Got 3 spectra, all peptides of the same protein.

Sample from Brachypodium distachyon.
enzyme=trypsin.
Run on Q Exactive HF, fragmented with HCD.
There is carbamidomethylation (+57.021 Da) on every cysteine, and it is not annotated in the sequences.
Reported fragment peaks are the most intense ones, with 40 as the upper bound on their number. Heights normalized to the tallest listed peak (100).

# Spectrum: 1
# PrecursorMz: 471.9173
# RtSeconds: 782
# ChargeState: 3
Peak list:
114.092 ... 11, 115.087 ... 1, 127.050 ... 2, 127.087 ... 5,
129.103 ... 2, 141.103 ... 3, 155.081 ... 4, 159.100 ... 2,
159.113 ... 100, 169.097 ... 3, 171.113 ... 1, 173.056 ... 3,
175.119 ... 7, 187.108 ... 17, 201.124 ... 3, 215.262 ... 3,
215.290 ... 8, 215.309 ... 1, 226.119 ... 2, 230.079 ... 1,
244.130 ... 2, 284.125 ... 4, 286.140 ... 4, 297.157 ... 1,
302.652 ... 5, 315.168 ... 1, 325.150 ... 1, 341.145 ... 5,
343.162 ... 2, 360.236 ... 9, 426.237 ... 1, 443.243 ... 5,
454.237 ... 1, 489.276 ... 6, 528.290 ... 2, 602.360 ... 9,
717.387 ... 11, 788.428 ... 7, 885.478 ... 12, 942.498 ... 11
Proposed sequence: SVGDLGPADLEGKR [99%]
Fragment ions: y1 at 175.119 | y3 at 360.236 | y4 at 489.276 | y5 at 602.360 | y6 at 717.387 | y7 at 788.428 | y8 at 885.478 | y8^2+ at 443.243 | y9 at 942.498 | y10^2+ at 528.290 | b2 at 187.108 | b3 at 244.130 | b2-H2O at 169.097 | b3-H2O at 226.119 | b4-H2O at 341.145 | a2 at 159.113 | internal GP-CO at 127.087 | internal GP at 155.081 | internal LG at 171.113 | internal GD at 173.056 | internal PAD at 284.125 | internal GDL at 286.140 | internal EGK-H2O at 297.157 | internal EGK at 315.168 | internal GDLG at 343.162

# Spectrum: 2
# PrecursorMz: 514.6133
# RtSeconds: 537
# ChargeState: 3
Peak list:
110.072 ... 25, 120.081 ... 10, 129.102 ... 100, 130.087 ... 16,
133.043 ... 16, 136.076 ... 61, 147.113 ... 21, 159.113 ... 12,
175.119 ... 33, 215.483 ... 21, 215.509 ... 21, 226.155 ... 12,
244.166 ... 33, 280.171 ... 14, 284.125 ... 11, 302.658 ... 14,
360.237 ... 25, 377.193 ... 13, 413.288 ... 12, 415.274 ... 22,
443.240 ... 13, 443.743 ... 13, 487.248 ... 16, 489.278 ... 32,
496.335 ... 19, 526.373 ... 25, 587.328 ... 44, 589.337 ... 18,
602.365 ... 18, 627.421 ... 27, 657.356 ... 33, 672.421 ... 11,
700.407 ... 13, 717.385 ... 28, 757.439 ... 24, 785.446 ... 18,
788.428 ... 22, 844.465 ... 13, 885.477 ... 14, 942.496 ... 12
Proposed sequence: KSVGDLGPADLEGKR [99%]
Fragment ions: y1 at 175.119 | y3 at 360.237 | y4 at 489.278 | y5 at 602.365 | y6 at 717.385 | y7 at 788.428 | y8 at 885.477 | y8^2+ at 443.240 | y9 at 942.496 | b5 at 487.248 | b7 at 657.356 | internal PAD at 284.125 | y8^2+ iso1 at 443.743

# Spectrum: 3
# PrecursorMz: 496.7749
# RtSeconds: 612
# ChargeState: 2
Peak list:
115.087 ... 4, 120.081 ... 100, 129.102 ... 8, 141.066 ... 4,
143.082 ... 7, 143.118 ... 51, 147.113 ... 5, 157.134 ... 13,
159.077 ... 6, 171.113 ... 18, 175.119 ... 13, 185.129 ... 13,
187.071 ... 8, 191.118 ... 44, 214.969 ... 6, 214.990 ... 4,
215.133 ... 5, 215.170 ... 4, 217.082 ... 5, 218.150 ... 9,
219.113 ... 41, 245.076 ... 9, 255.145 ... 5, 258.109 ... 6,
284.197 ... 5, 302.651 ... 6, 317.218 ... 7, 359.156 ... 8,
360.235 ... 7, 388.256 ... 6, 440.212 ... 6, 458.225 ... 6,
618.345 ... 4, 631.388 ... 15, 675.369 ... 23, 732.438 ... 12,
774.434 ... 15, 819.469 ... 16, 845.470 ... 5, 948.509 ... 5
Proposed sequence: FAVGTEAVAK [99%]
Fragment ions: y1 at 147.113 | y2 at 218.150 | y3 at 317.218 | y4 at 388.256 | y6 at 618.345 | y7 at 675.369 | y8 at 774.434 | y9 at 845.470 | b2 at 219.113 | y1-H2O at 129.102 | a2 at 191.118 | internal GT-H2O at 141.066 | internal AV-CO at 143.118 | internal GT at 159.077 | internal AV at 171.113 | internal GTEA at 359.156 | immonium F at 120.081

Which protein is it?
Phosphoglycerate kinase (LOC100831948, I1HI25).

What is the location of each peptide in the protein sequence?
KSVGDLGPADLEGKR (78-92), SVGDLGPADLEGKR (79-92), FAVGTEAVAK (405-414).

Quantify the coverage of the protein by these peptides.
The coverage comes to 25 of 485 residues, or 5%.